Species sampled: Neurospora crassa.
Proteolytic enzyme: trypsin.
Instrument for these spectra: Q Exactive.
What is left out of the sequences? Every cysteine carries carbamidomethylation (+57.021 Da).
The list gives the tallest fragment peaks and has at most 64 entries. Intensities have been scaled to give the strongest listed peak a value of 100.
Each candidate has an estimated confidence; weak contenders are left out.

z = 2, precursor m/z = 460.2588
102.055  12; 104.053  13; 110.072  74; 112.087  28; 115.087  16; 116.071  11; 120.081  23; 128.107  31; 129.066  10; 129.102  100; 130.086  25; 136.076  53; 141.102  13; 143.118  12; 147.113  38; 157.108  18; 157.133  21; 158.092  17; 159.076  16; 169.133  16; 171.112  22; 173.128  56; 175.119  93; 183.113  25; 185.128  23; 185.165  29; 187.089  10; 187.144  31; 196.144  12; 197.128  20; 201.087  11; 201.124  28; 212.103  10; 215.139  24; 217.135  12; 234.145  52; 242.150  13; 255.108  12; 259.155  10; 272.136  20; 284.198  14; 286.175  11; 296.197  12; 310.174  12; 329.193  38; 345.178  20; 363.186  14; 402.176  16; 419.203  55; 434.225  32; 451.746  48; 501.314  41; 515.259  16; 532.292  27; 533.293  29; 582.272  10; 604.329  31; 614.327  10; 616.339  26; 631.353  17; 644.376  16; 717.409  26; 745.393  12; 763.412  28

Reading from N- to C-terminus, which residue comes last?
Arginine, written R.

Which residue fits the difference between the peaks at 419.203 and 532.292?
Observed 113.089, residue mass 113.084, matched to leucine or isoleucine (L/I).

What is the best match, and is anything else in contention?
RFDIVNR
Confidence in the match: near certain
Alternatives: -

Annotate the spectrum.
112.087 -> imm R-NH3, 120.081 -> imm F, 157.108 -> y1-H2O, 158.092 -> y1-NH3, 175.119 -> y1, 272.136 -> y2-NH3, 402.176 -> b3-NH3, 419.203 -> b3, 451.746 -> precursor-NH3²⁺, 501.314 -> y4, 515.259 -> b4-NH3, 532.292 -> b4, 614.327 -> b5-NH3, 616.339 -> y5, 631.353 -> b5, 745.393 -> b6, 763.412 -> y6